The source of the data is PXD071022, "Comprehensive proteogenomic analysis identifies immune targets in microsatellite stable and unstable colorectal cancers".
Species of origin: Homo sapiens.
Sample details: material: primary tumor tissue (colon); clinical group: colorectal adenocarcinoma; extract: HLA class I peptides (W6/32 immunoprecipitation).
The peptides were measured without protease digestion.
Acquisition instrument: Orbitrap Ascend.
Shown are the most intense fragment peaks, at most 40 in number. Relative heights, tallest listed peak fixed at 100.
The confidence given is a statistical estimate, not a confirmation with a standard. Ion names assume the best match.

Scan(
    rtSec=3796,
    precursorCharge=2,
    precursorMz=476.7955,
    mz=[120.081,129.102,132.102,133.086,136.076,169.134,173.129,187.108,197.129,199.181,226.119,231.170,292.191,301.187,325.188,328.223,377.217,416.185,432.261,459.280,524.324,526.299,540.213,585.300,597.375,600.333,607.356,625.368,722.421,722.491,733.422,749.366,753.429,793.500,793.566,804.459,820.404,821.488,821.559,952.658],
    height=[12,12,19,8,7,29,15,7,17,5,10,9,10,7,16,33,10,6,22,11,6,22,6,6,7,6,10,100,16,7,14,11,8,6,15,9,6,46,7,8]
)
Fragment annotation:
| m/z | ion |
|---|---|
| 625.368 | b6 |
| 821.488 | b8 |
| 328.223 | y3 |
| 169.134 | int. VP-28 |
| 526.299 | b5 |
| 132.102 | y1 |
| 197.129 | int. VP |
| 325.188 | int. PQV |
| 722.421 | b7 |
| 607.356 | b6-18 |
| 226.119 | int. PQ |
| 231.170 | y2 |
| 804.459 | b8-17 |
| 301.187 | b3 |
| 597.375 | a6 |
| 793.500 | a8 |
Top candidate: KATPQVPVL
Confidence: very strong
Molecular formula: C44H77N11O12
Error: +1.2 ppm
Backbone bonds with an ion: 5 of 8
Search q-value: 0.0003
From protein: Gamma-tubulin complex component 2 (TUBGCP2, Q9BSJ2)
Organism: Homo sapiens
Neutral mass: 951.576 Da